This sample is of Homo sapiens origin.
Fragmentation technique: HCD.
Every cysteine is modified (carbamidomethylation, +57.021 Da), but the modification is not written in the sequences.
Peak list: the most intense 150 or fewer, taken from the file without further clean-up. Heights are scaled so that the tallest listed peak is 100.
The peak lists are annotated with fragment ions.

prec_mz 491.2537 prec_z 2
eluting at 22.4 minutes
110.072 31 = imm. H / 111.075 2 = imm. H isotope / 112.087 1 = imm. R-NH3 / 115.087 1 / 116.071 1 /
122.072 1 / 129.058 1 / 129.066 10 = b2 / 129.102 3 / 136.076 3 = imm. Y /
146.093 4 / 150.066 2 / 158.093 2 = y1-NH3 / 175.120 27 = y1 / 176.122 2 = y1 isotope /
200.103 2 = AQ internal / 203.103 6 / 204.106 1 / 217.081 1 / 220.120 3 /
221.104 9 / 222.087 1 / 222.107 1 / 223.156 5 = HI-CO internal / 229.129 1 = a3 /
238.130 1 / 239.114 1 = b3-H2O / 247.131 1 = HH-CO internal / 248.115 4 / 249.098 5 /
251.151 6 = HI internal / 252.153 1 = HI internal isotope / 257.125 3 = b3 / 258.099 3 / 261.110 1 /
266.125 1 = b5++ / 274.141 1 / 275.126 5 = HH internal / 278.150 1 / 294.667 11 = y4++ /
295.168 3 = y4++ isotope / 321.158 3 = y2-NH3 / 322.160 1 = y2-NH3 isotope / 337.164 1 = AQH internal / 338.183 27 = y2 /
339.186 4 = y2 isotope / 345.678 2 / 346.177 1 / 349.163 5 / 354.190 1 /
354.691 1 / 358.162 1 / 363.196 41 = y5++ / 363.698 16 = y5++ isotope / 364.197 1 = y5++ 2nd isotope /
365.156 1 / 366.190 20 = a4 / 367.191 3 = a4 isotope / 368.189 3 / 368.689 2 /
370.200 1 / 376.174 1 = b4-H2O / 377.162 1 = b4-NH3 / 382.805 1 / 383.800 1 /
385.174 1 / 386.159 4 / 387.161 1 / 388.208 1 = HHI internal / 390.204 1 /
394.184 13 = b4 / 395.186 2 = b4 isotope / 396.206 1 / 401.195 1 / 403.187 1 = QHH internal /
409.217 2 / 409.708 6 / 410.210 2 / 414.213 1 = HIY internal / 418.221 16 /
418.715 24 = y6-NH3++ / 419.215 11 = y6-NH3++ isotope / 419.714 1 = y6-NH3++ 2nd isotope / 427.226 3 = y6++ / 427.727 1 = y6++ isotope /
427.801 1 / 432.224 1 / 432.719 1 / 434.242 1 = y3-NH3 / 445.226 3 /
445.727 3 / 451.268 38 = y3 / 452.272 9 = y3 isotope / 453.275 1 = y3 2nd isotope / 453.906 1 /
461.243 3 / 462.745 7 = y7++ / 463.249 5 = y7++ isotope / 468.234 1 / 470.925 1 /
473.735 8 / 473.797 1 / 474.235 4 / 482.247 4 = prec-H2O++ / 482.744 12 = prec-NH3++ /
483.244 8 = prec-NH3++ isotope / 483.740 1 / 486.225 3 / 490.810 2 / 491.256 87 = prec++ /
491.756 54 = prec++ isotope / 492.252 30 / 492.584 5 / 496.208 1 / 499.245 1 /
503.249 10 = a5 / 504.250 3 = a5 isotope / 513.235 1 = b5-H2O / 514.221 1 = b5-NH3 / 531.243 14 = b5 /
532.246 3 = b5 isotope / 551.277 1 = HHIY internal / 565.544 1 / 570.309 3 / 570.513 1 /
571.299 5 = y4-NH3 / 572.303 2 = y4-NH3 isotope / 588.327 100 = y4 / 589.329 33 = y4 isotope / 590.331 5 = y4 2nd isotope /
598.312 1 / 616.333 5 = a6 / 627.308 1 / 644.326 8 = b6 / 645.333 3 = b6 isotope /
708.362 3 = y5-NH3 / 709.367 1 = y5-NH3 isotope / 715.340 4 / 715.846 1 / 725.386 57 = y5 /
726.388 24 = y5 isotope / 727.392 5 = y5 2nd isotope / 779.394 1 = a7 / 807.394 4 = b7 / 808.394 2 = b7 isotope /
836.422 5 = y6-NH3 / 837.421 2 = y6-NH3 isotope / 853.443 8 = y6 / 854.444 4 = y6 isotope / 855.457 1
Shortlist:
#1 GAQHHIYR (99%)
Mods: none
Monoisotopic mass: 980.4940 Da
Explained intensity: 82%
Order taken from the database: none